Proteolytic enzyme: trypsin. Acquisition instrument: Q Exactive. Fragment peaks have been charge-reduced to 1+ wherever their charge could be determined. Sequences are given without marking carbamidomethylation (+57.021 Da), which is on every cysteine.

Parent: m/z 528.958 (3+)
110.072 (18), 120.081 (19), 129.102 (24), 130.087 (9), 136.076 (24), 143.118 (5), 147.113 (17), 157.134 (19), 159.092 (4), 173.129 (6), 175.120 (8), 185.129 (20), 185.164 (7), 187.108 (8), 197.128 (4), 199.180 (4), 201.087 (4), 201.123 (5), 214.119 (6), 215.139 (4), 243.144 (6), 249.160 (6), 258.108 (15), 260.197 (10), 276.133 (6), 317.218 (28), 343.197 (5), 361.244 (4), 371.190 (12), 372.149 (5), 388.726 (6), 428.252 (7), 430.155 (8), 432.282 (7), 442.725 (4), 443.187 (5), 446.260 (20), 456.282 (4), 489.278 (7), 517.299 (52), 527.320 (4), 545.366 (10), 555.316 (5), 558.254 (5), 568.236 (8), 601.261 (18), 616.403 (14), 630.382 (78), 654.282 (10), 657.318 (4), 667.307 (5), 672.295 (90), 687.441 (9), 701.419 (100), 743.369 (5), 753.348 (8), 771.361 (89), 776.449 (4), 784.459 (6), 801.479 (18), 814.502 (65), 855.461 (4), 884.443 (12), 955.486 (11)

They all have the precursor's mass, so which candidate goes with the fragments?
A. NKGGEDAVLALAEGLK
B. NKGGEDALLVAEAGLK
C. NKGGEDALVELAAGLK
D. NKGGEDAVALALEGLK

Choose A, NKGGEDAVLALAEGLK. Matched b and y ion counts: 15 for A, 7 for B, 9 for C and 11 for D.

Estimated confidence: 0.99
Peaks accounted for: 129.102 [y1-18], 130.087 [y1-17], 147.113 [y1], 157.134 [int LA-28], 185.129 [int LA], 201.087 [int AE], 243.144 [b2], 258.108 [int AEG], 260.197 [y2], 317.218 [y3], 371.190 [int LAEG], 428.252 [y4-18], 442.725 [b9^2+], 446.260 [y4], 517.299 [y5], 601.261 [b6], 630.382 [y6], 654.282 [b7-18], 672.295 [b7], 701.419 [y7], 743.369 [a8], 753.348 [b8-18], 771.361 [b8], 814.502 [y8], 884.443 [b9], 955.486 [b10]